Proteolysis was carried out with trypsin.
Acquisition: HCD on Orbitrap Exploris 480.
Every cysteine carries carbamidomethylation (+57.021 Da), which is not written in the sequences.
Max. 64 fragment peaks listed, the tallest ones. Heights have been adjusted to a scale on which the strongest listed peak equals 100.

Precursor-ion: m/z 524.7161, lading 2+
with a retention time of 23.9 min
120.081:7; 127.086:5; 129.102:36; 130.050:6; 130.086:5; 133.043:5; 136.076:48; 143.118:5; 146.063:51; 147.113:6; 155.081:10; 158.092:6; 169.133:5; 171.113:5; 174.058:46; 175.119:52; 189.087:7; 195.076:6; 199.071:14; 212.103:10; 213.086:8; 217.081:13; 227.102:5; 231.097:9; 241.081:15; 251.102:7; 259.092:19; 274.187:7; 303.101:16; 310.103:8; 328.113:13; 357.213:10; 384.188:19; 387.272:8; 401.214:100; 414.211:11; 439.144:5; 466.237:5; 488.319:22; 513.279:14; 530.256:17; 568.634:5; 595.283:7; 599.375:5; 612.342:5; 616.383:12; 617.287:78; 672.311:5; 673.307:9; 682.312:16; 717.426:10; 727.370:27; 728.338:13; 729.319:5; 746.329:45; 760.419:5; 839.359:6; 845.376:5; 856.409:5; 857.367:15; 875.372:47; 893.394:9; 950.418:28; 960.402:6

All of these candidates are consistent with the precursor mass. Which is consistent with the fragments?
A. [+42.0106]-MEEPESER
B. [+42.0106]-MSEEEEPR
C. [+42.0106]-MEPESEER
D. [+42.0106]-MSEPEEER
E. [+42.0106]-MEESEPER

E, [+42.0106]-MEESEPER. Matched ions (b and y): 6 for A, 5 for B, 5 for C, 3 for D and 8 for E.

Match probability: 0.99
Peaks accounted for: 401.214 y3; 617.287 y5; 175.119 y1; 146.063 a1; 875.372 y7; 174.058 b1; 746.329 y6; 259.092 int(EE); 384.188 y3-17; 530.256 y4; 303.101 b2; 241.081 int(EE-18); 857.367 y7-18; 199.071 int(ES-18); 217.081 int(ES); 231.097 int(EE-28); 189.087 int(ES-28); 158.092 y1-17; 227.102 int(EP)
Probably mixed in: ARGEVVDYSEQYR, charge 3, m/z 524.59; its peaks: 414.211 b4; 466.237 y3; 513.279 b5; 595.283 y4; 612.342 b6; 682.312 y5; 727.370 b7; 845.376 y6; 960.402 y7